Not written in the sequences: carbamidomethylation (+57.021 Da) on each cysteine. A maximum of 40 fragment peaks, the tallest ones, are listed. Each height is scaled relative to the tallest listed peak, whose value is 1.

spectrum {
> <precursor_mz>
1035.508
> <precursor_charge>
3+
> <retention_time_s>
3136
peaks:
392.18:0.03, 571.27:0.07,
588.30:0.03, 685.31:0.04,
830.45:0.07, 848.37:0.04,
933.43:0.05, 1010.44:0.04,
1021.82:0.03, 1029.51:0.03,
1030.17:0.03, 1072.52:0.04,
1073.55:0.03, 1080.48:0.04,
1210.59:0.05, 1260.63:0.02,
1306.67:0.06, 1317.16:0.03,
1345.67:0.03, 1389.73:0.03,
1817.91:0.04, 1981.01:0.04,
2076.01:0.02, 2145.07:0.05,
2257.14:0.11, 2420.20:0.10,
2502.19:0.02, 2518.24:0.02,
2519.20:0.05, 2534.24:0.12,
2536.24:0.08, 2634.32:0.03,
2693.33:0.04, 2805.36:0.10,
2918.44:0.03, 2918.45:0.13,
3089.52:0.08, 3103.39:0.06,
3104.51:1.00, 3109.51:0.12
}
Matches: {"GEIDGVNYLYYNNSINKWELTCIPTK": "90%"}
Modified residues: only the fixed ones | Chemical formula: C140H210N34O44S | Backbone bonds with an ion: 10 of 25 | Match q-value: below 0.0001
Fragment annotation: 571.27 (b6) | 685.31 (b7) | 1029.51 (precursor-H2O+++) | 1210.59 (y19++) | 1317.16 (y21++) | 1345.67 (y22++) | 1389.73 (y11) | 1817.91 (y15) | 1981.01 (y16) | 2257.14 (y18) | 2420.20 (y19) | 2534.24 (y20) | 2805.36 (y23) | 2918.44 (y24) | 3104.51 (precursor)

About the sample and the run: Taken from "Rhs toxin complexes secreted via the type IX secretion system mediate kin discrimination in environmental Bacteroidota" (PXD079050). Sample source (organism): Chryseobacterium nematophagum. Experimental condition: material: culture supernatant (secreted proteins); genotype: wild type; time: overnight culture; extract: TCA precipitation. Enzyme: trypsin. Instrument: timsTOF HT.